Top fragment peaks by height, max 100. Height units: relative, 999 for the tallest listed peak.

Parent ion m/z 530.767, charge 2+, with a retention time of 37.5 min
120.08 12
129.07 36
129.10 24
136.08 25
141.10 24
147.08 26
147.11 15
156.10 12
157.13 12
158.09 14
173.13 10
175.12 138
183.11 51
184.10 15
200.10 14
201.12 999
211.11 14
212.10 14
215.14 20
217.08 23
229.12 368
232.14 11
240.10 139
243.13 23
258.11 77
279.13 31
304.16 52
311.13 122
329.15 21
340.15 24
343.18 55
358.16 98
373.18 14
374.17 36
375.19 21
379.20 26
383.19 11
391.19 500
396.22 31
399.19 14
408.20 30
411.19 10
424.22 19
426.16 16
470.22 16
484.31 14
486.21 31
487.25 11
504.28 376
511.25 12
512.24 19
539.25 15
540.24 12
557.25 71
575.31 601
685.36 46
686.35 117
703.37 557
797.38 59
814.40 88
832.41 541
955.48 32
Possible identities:
1. DLEQAISQ(+0.98)R | 99%
Mods: deamidation on Q8
Formula: C43H73N13O18
Monoisotopic mass: 1059.5197 Da
Matched intensity: 89%
Observed mass: 1059.519 Da
Residues whose order the peaks leave open: D1-L2
Explained peaks:
ion	m/z
y1-NH3	158.09
y1	175.12
int(QA)	200.10
a2	201.12
b2-H2O	211.11
int(LE-CO)	215.14
int(SQ(+0.98))	217.08
b2	229.12
int(EQ-H2O)	240.10
int(LE)	243.13
int(EQ)	258.11
y2	304.16
int(EQA-H2O)	311.13
int(EQA)	329.15
b3-H2O	340.15
y6-H2O^2	343.18
b3	358.16
y3-H2O	373.18
y3-NH3	374.17
y3	391.19
y7-NH3^2	408.20
y4-NH3	487.25
y4	504.28
b5-H2O	539.25
b5-NH3	540.24
b5	557.25
y5	575.31
y6-H2O	685.36
y6-NH3	686.35
y6	703.37
y7-H2O	814.40
y7	832.41

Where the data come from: Species: Homo sapiens. Digested with trypsin. Fragment ions were generated by HCD.